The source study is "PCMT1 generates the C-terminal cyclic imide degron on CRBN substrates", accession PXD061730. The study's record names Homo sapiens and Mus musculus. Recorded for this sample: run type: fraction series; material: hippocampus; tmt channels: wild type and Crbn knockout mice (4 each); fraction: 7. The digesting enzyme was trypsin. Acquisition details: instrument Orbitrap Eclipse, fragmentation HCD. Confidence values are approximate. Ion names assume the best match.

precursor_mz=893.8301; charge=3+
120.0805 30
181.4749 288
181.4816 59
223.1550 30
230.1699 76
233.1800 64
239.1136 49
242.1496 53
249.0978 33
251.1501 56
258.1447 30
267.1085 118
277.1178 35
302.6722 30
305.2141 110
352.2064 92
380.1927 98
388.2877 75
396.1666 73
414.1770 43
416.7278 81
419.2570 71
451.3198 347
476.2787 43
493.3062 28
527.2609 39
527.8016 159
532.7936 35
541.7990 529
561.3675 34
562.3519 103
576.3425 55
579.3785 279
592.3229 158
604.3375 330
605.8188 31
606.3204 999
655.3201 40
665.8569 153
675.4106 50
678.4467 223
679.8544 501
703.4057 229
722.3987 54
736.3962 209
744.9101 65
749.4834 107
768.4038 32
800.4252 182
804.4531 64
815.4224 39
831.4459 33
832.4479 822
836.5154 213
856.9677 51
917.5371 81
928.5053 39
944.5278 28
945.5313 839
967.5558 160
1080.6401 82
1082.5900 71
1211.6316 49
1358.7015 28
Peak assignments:
ion	m/z
y1	451.3198
y2	579.3785
y3	678.4467
y4	749.4834
y5	836.5154
y6	967.5558
y7	1080.6401
b1	419.2570
b2	476.2787
b3	604.3375
b4	703.4057
b5	832.4479
b6	945.5313
b7	1082.5900
b7^2	541.7990
b8	1211.6316
b8^2	606.3204
b9	1358.7015
b9^2	679.8544
b10^2	736.3962
b11^2	800.4252
b12^2	856.9677
y2-H2O	561.3675
y2-NH3	562.3519
b5-NH3	815.4224
b6-NH3	928.5053
b7-H2O^2	532.7936
a3	576.3425
a4	675.4106
a5	804.4531
a6	917.5371
int LH-CO	223.1550
int HE-CO	239.1136
int LQ	242.1496
int HE-H2O	249.0978
int LH	251.1501
int SAV	258.1447
int HE	267.1085
int EF	277.1178
int ELH	380.1927
int HEF-H2O	396.1666
int HEF	414.1770
int LHEF	527.2609
imm F	120.0805
whole tag	305.2141
First choice: (tmtpro)-NGQVELHEFLQLMSAVQK(tmtpro) 0.99
Bonds covered: 17 of 17
Species: Mus musculus
Order not fixed by the main ion series: none